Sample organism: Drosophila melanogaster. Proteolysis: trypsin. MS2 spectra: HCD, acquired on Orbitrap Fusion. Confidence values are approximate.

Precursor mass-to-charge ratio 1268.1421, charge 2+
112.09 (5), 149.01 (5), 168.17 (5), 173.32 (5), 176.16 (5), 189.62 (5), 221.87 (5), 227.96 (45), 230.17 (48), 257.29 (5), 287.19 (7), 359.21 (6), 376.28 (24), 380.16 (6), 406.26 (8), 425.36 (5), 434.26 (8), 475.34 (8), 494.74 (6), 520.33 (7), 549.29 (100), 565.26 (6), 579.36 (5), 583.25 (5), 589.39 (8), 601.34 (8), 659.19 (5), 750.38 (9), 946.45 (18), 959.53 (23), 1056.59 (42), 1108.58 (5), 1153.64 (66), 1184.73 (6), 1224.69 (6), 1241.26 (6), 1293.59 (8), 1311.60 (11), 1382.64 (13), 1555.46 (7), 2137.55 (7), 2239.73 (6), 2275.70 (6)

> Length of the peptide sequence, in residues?
Number of residues: 20.

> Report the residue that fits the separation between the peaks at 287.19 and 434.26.
A difference of 147.07 is observed; it matches phenylalanine (F), residue mass 147.07.

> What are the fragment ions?
376.28,y1
475.34,y2
589.39,y3
959.53,y7
1056.59,y8
1153.64,y9
1224.69,y10
287.19,b1
434.26,b2
549.29,b3
946.45,b7
1311.60,b10
1382.64,b11
1293.59,b10-H2O
406.26,a2
565.26,int. PPPSGE
230.17,intact tag

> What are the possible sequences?
[+229.1629]-GFDPGQDTYTAPPPSGENVK[+229.1629], near certain, 99%